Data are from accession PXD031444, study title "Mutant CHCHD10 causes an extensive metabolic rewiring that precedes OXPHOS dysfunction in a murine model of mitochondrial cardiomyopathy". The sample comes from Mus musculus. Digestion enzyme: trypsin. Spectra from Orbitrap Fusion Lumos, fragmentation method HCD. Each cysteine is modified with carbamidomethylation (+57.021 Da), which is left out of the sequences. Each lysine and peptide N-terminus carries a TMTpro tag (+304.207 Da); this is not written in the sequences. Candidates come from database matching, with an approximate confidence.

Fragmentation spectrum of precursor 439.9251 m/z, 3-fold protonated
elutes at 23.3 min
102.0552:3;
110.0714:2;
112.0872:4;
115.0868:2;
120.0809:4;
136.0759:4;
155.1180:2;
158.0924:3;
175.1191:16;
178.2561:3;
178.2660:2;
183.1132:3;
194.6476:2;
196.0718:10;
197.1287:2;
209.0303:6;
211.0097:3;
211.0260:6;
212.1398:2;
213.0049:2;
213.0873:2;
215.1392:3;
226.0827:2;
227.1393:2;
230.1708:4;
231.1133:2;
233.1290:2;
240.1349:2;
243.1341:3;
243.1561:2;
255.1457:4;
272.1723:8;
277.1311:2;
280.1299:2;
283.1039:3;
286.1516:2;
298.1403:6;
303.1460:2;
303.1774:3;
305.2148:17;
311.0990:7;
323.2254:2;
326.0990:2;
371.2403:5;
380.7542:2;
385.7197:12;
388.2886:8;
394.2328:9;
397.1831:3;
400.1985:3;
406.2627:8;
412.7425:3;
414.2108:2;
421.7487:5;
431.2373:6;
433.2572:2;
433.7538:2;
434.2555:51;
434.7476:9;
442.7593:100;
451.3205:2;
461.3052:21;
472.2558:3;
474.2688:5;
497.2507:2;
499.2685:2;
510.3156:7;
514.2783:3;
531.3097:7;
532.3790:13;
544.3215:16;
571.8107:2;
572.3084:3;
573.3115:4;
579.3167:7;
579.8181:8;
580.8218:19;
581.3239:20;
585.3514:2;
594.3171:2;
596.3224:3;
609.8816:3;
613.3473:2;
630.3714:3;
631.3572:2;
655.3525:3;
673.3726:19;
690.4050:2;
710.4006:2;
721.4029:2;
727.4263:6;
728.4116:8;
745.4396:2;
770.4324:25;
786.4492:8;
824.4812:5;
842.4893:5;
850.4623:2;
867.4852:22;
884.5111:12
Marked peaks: 102.06: imm E; 112.09: imm R-NH3; 136.08: imm Y; 158.09: y(1)-NH3; 175.12: y(1); 197.13: internal VP; 255.15: y(2)-NH3; 272.17: y(2); 305.21: intact tag; 371.24: y(3); 385.72: y(6)-NH3 2+; 394.23: y(6) 2+; 406.26: a(1); 434.26: b(1); 442.76: y(7) 2+; 474.27: b(5) 2+; 510.32: y(4)-NH3; 514.28: internal PPYR; 531.31: b(2); 613.35: internal PPYRV; 673.37: y(5)-NH3; 690.41: y(5); 710.40: internal PPYRVP; 770.43: y(6)-NH3; 867.49: y(7)-NH3; 884.51: y(7)
Possible identities:
  EPPYRVPR (almost certain, 99%)
Elemental formula: C54[13C]7H97N15[15N]2O15 | Monoisotopic mass: 1316.7526 Da | Measured neutral mass: 1316.753 Da | Stretches of unproven order: Y4-R5